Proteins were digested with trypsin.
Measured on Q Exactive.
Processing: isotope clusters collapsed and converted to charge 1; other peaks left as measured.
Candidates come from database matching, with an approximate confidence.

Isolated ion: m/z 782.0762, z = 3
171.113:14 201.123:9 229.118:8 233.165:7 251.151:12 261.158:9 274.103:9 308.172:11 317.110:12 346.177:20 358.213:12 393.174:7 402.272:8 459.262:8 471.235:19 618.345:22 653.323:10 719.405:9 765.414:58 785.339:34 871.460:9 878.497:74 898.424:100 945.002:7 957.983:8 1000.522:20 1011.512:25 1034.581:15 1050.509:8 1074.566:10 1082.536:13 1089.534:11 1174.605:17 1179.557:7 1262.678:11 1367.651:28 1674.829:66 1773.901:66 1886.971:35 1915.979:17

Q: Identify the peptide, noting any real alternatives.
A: IHGYPC[+57.0215]GIIANNGVLFSEAALK (confident)

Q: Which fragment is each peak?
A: {"b8": 898.424, "y8": 878.497, "y7": 765.414, "b7": 785.339, "b13": 1367.651, "b9": 1011.512, "y6": 618.345, "b4": 471.235, "y10": 1034.581, "internal-GI": 171.113, "b10": 1082.536, "b2": 251.151, "y12": 1262.678, "b3": 308.172, "internal-LF": 261.158, "y4": 402.272, "b7++": 393.174, "b11-NH3": 1179.557, "internal-LF-CO": 233.165}